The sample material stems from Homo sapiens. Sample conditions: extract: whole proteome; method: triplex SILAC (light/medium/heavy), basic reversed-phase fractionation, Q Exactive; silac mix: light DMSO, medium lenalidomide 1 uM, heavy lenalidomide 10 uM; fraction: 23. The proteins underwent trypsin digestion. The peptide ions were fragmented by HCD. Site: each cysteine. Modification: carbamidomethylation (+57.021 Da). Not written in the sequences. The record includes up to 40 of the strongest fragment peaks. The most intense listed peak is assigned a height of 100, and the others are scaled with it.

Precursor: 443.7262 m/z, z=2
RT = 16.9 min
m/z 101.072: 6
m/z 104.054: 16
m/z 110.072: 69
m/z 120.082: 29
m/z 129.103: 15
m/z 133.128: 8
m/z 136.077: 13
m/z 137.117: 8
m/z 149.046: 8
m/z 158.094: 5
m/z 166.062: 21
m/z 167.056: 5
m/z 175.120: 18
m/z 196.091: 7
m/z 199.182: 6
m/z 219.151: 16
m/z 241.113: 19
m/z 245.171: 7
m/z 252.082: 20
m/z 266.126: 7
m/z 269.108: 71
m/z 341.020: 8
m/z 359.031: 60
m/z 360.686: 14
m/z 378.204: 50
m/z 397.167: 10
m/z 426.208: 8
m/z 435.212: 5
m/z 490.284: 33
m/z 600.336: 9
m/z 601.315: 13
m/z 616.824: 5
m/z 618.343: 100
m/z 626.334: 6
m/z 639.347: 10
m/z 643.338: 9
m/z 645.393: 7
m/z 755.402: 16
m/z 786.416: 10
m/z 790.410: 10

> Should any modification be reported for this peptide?
No reportable modification.

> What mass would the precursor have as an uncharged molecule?
885.438 Da, where the mass equals 2 times (m/z − 1.00728).

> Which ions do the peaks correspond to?
- 175.120: y1 +R
- 490.284: y4 +AIM
- 618.343: y5 +Q
- 755.402: y6 +H
- 378.204: y6++
- 269.108: b2 +MH
- 397.167: b3 +Q
- 158.094: y1-NH3
- 601.315: y5-NH3
- 241.113: a2
- 435.212: precursor-NH3++
- 266.126: HQ internal
- 101.072: Q immonium
- 104.054: M immonium
- 110.072: H immonium

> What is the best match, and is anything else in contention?
MHQAIMR - 95%

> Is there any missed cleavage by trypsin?
No.

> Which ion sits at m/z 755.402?
Ion: y6. m/z: 755.402. Corresponds to the last 6 residues (HQAIMR), charge 1+.

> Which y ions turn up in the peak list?
y1, y4, y5 and y6.

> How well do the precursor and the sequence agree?
Compared with the calculated m/z (443.7229), the error amounts to +7.4 ppm.